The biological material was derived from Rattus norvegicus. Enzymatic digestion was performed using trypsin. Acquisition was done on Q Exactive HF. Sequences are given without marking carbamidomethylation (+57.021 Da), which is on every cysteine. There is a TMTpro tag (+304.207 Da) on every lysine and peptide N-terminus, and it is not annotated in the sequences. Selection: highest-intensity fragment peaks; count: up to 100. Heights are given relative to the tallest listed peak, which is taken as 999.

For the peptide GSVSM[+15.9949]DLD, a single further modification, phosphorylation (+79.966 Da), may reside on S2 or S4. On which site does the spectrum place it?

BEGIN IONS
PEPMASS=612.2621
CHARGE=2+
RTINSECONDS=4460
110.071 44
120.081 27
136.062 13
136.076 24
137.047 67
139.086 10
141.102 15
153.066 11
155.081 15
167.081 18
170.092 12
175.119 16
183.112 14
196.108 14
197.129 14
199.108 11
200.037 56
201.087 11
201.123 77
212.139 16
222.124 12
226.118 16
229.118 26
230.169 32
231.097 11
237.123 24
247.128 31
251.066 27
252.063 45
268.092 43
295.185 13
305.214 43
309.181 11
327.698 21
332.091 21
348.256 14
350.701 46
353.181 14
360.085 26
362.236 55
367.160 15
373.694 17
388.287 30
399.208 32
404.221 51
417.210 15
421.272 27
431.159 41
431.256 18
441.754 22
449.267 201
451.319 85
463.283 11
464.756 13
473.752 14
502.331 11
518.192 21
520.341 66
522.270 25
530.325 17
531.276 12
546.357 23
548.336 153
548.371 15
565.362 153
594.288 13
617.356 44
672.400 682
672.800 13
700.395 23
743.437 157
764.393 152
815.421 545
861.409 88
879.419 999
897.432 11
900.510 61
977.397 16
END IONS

The peptide is GSVS[+79.9663]M[+15.9949]DLD; the site is S4. Fits S4, not S2: b2 at 449.267 and b3 at 548.336.

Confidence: 99%
Fragment annotation:
ion	m/z
y2	247.128
b1	362.236
b2	449.267
b3	548.336
b6	977.397
y2-H2O	229.118
b2-H2O	431.256
b3-H2O	530.325
b4-H3PO4	617.356
b5-H3PO4	764.393
b6-H3PO4	879.419
a2	421.272
a3	520.341
intact tag	305.214